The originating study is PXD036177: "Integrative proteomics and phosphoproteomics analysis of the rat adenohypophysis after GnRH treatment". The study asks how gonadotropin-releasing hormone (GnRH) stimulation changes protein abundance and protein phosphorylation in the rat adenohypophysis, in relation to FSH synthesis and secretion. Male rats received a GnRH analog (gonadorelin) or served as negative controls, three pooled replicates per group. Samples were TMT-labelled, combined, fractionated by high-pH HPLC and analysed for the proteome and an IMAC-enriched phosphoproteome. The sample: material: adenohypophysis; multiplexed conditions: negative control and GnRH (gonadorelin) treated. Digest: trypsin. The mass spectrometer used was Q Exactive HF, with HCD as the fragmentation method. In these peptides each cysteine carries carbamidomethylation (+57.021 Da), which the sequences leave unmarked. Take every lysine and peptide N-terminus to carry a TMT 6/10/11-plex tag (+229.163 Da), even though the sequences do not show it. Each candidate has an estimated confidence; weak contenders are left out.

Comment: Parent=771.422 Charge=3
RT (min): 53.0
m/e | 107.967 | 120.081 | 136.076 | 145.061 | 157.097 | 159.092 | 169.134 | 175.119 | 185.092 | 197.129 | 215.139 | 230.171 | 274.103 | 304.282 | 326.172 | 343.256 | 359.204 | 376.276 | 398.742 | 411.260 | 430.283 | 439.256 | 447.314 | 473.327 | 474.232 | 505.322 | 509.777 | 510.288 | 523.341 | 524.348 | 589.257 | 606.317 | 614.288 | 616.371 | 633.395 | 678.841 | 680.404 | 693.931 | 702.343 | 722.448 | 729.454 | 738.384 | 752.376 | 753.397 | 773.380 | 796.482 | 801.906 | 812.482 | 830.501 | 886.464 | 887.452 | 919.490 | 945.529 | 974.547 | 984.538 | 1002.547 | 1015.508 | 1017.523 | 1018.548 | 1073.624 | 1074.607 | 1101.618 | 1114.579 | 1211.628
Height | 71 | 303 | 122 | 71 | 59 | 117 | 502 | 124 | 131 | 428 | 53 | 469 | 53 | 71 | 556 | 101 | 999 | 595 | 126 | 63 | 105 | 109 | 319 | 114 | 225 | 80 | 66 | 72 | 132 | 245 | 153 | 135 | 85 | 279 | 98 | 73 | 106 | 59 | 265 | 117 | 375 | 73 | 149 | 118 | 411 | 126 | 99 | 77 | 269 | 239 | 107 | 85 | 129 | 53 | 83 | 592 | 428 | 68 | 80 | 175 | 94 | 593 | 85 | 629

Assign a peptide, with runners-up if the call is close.
#1 ISWLTN(deam)GVPVEIALDDPSR	0.90

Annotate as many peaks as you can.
{"359.20": "y3", "1211.63": "y11", "1101.62": "b8", "1002.55": "b7", "326.17": "internal PVE", "169.13": "internal VP-CO", "230.17": "cleaved tag", "197.13": "internal VP", "1015.51": "y9", "773.38": "y7", "729.45": "b4", "616.37": "b3", "830.50": "b5", "702.34": "y6", "886.46": "y8", "474.23": "y4", "1073.62": "a8", "589.26": "y5", "606.32": "y11^2", "185.09": "internal PS", "945.53": "b6", "175.12": "y1", "159.09": "immonium W", "439.26": "internal PVEI", "430.28": "b2", "343.26": "b1", "1114.58": "y10", "984.54": "b7-H2O", "812.48": "b5-H2O", "157.10": "internal GV", "274.10": "internal TN(deam)G", "215.14": "internal LT", "974.55": "a7"}

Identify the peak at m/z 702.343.
m/z: 702.343 | Ion: y6 | Description: the last 6 residues (LDDPSR), charge 1+

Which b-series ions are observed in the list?
b1, b2, b3, b4, b5, b6, b7 and b8.